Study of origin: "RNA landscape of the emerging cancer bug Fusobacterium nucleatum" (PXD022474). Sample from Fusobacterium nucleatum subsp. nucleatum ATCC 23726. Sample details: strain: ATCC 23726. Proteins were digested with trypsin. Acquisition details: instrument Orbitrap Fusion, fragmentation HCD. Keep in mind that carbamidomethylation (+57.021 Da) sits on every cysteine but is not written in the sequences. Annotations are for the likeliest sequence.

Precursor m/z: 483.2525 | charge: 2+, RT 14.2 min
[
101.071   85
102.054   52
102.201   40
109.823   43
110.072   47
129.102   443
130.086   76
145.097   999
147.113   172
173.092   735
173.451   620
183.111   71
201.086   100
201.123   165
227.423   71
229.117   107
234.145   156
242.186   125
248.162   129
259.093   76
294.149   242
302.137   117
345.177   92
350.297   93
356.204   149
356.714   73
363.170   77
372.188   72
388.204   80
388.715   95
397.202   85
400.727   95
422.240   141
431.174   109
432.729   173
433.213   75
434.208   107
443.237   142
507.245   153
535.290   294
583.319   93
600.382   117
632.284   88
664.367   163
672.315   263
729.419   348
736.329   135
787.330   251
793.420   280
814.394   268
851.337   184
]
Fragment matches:
| m/z | ion |
|---|---|
| 145.097 | a_2 |
| 173.092 | b_2 |
| 129.102 | y_1-H2O |
| 793.420 | y_6 |
| 294.149 | y_2 |
| 432.729 | y_7(2+) |
| 147.113 | y_1 |
| 664.367 | y_5 |
| 422.240 | y_3 |
| 302.137 | b_3 |
| 431.174 | b_4 |
| 400.727 | y_7-CH4SO(2+) |
| 397.202 | y_6(2+) |
| 388.204 | y_6-H2O(2+) |
| 130.086 | y_1-NH3 |
| 102.054 | Imm-E |
Best match: TAEEIKM[+15.9949]K
ID confidence: very high, 99%
Alternatives: none in contention
Modifications: oxidation on M7
Formula: C40H72N10O15S
Theoretical neutral mass: 964.4899 Da
Mass error: +0.5 ppm
Backbone bonds with an ion: 7 of 7
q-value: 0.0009
Taxon: Fusobacterium nucleatum
Residues the ladder does not order: none